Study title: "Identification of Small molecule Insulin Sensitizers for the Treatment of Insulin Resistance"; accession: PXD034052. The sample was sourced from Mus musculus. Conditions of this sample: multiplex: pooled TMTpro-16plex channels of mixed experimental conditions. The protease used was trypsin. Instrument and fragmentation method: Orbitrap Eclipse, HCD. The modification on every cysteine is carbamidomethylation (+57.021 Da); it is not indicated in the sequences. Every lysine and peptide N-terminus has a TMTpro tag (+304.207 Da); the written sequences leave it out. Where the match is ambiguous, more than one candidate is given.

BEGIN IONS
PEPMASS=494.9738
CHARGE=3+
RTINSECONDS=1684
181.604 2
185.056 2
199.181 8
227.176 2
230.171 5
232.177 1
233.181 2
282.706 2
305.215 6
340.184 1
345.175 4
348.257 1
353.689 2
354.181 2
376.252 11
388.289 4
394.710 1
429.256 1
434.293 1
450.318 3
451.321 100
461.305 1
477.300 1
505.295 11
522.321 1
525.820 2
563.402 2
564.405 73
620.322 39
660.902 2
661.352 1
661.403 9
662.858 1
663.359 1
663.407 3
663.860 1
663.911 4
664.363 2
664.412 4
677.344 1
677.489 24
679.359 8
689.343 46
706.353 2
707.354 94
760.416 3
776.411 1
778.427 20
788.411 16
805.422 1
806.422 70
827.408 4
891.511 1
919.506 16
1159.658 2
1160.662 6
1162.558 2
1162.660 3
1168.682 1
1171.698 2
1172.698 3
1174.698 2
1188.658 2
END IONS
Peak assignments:
  199.181 int(LL-CO)
  227.176 int(LL)
  282.706 y2++
  305.215 cleaved tag
  348.257 a1
  376.252 b1
  434.293 y1-NH3
  451.321 y1
  477.300 a2
  505.295 b2
  564.405 y2
  620.322 b3
  677.489 y3
  679.359 a4
  689.343 b4-H2O
  707.354 b4
  778.427 a5
  788.411 b5-H2O
  806.422 b5
  891.511 a6
  919.506 b6
Candidate: AEDSVLLK
Match probability: 99%
Competing matches: none found
Modifications: only the fixed ones
Formula: C54[13C]14H117N11[15N]4O20
Theoretical neutral mass: 1481.8950 Da
Backbone bonds with an ion: 7 of 7
Neutral mass: 1481.900 Da